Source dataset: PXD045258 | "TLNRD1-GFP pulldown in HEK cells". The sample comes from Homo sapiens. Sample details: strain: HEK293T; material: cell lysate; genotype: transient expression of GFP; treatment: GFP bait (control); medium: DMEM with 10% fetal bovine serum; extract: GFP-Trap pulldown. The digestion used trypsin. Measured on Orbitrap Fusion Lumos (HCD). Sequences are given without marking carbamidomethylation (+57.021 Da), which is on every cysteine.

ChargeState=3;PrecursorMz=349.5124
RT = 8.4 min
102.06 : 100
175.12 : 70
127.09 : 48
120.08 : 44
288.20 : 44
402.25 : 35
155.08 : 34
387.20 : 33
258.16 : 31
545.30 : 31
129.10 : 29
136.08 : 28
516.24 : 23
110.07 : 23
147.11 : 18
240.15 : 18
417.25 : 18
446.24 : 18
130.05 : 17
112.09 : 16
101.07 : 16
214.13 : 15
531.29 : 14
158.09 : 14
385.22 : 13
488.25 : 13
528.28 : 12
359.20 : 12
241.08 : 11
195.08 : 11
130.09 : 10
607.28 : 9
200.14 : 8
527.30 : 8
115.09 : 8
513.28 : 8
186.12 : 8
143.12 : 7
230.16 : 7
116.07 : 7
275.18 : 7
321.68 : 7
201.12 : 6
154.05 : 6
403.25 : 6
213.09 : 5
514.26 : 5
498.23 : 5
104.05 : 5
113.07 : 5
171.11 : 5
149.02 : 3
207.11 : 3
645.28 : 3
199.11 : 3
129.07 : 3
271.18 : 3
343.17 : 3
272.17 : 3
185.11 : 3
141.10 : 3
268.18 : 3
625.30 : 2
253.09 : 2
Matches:
1. RTEEENLR	0.99
Chemical formula: C41H71N15O17; Calculated monoisotopic mass: 1045.5152 Da; Precursor error: +0.1 ppm; Explained intensity: 47%; Bonds covered: 6 of 7; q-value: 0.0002; Observed mass: 1045.515 Da
Marked peaks: 102.06 = E immonium; 112.09 = R-NH3 immonium; 158.09 = y1-NH3+; 175.12 = y1+; 230.16 = a2+; 240.15 = b2-H2O+; 258.16 = b2+; 271.18 = y2-NH3+; 288.20 = y2+; 359.20 = a3+; 385.22 = y3-NH3+; 387.20 = b3+; 402.25 = y3+; 488.25 = a4+; 498.23 = b4-H2O+; 513.28 = y4-H2O+; 514.26 = y4-NH3+; 516.24 = b4+; 531.29 = y4+; 645.28 = b5+